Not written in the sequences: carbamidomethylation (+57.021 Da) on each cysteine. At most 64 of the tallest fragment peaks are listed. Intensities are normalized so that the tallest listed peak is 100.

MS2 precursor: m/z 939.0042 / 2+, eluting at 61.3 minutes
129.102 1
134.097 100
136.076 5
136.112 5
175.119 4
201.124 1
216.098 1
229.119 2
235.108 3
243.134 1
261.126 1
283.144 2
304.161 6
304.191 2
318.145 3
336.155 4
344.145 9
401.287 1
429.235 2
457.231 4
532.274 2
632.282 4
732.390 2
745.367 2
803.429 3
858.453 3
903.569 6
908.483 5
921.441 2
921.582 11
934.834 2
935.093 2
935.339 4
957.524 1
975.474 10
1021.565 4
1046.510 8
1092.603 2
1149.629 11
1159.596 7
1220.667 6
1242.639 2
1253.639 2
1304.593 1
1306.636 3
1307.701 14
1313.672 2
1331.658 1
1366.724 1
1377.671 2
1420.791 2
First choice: LDDLLSAGAITQYDIIR
Estimated confidence: 99%
Calculated mass: 1875.9942 Da
Mass error: -0.2 ppm
Share of listed intensity explained: 26%
Backbone bonds with an ion: 11 of 16
Source protein: Slr0306 protein (slr0306, Q55910)
Position in protein: 382-398
Observed mass: 1875.994 Da
Residues the ladder does not order: L1-D2, T11-D14
Peak labels: Y immonium 136.076 | y1 175.119 | a2 201.124 | SAG internal 216.098 | b2 229.119 | b3 344.145 | y3 401.287 | a4 429.235 | b4 457.231 | y7 908.483 | y8 1021.565 | y9 1092.603 | y10 1149.629 | y11 1220.667 | y12 1307.701 | y13 1420.791

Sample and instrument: The sample was taken from Synechocystis sp. PCC 6803 substr. GT-I. The sample: strain: PCC 6803 substrain GT-I; material: cells; medium: BG-11; setting: turbidostat photobioreactor, artificial day-night light regime, 7% CO2. Enzyme used for proteolysis: trypsin. Run on Q Exactive HF, fragmented with HCD.